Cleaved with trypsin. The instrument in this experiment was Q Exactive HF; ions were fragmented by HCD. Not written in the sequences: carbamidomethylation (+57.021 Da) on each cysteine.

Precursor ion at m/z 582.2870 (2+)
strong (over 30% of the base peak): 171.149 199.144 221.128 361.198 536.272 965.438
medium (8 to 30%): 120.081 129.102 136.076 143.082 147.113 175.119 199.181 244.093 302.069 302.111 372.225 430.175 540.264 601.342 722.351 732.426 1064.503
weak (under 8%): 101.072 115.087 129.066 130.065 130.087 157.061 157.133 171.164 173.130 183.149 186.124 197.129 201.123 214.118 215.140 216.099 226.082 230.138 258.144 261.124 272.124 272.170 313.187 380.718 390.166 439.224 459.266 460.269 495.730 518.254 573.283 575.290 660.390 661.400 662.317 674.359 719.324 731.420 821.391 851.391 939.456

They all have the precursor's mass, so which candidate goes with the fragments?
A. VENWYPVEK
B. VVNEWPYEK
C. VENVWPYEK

Candidate B, VVNEWPYEK. How many b and y ions does each candidate match? 2 for A, 8 for B and 5 for C.

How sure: 0.99
Fragment assignments:
| m/z | ion |
|---|---|
| 129.102 | y(1)-H2O |
| 130.087 | y(1)-NH3 |
| 136.076 | Imm-Y |
| 147.113 | y(1) |
| 171.149 | a(2) |
| 186.124 | int(VN-CO) |
| 199.144 | b(2) |
| 214.118 | int(VN) |
| 216.099 | int(NE-CO) |
| 226.082 | int(NE-H2O) |
| 244.093 | int(NE) |
| 258.144 | y(2)-H2O |
| 261.124 | int(PY) |
| 313.187 | b(3) |
| 390.166 | int(PYE) |
| 430.175 | int(NEW) |
| 536.272 | y(4) |
| 573.283 | precursor-H2O^2 |
| 722.351 | y(5) |
| 851.391 | y(6) |
| 965.438 | y(7) |
| 1064.503 | y(8) |